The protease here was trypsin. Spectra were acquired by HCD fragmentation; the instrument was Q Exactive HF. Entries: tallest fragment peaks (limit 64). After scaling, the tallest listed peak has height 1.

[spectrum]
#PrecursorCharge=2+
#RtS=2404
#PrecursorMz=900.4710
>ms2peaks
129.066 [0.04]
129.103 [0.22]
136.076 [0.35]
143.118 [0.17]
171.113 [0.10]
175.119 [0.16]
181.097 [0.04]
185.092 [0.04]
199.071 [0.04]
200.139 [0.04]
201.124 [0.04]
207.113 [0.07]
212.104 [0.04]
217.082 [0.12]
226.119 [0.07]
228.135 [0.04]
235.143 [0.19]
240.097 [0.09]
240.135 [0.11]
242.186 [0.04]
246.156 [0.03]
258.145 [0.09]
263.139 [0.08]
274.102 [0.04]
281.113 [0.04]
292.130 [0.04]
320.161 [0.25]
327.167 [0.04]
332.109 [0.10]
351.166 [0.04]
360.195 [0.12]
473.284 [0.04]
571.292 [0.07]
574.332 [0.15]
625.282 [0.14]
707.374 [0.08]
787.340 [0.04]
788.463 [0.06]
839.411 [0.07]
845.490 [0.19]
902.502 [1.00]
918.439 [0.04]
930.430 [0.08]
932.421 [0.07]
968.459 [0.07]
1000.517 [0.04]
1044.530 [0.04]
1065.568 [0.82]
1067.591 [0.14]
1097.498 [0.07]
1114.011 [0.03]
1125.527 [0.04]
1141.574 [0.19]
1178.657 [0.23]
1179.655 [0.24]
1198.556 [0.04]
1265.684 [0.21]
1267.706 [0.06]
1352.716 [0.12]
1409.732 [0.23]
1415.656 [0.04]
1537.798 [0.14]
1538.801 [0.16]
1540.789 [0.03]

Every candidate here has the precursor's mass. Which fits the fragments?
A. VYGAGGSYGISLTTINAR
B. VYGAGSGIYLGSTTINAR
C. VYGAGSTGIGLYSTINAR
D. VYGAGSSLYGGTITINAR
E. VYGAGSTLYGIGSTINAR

D fits best. b and y ions matched in the spectrum: 11 for A, 11 for B, 11 for C, 16 for D and 11 for E.

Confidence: 0.99
Annotation:
- 129.07: internal GA
- 136.08: imm(Y)
- 175.12: y(1)
- 200.14: internal IN-CO
- 201.12: internal SL
- 228.14: internal IN
- 235.14: a(2)
- 246.16: y(2)
- 263.14: b(2)
- 292.13: internal YGA
- 320.16: b(3)
- 360.20: y(3)
- 473.28: y(4)
- 574.33: y(5)
- 788.46: y(7)
- 845.49: y(8)
- 902.50: y(9)
- 1065.57: y(10)
- 1178.66: y(11)
- 1179.66: y(11) M+1
- 1265.68: y(12)
- 1352.72: y(13)
- 1409.73: y(14)
- 1537.80: y(16)
- 1538.80: y(16) M+1